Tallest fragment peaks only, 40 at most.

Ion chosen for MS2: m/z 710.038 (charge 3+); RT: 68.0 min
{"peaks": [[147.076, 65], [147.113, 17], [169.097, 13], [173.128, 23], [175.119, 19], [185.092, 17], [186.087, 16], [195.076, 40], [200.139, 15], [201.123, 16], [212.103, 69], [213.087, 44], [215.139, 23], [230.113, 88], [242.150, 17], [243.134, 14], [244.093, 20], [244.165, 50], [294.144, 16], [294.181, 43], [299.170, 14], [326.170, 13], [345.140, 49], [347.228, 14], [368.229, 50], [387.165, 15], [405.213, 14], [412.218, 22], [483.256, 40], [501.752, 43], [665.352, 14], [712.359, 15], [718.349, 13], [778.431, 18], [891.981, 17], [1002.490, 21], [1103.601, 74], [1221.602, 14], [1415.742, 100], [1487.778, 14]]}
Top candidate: TQDPAKAPNTPDILEIEFK picked at isotope +1
Probability correct: 90%
Calculated monoisotopic mass: 2126.0895 Da
Bond coverage: 9 of 18
Source protein: Argininosuccinate synthase (ASS1, P00966)
Protein positions: 210-228
Organism: Homo sapiens
Observed mass: 2127.092 Da (M+1 peak)
Order not fixed by the main ion series: T1-Q2, P4-A7, N9-T10, P11-I13, E15-E17
Fragment annotation:
m/z 1415.742: y12
m/z 230.113: b2
m/z 1103.601: y9
m/z 212.103: b2-H2O
m/z 368.229: int. PAKA
m/z 345.140: b3
m/z 213.087: b2-NH3
m/z 294.181: y2
m/z 215.139: int. LE-CO
m/z 412.218: int. DPAK
m/z 244.093: int. QD
m/z 778.431: y6
m/z 891.981: y16 2+
m/z 147.113: y1
m/z 712.359: b7
m/z 200.139: int. AK
m/z 405.213: b8 2+
m/z 243.134: int. LE
m/z 665.352: y5
m/z 326.170: int. PDI
m/z 169.097: int. PA

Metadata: The biological source of the sample is Homo sapiens. Conditions of this sample: strain: primary adipose-derived stem cells; medium: StemPro E8 serum- and albumin-free medium; time: 24 h preconditioning; method: nanoUPLC C18 reversed phase, Q Exactive Plus, positive mode, label-free. Peptides were generated by digestion with trypsin. Fragmentation | HCD.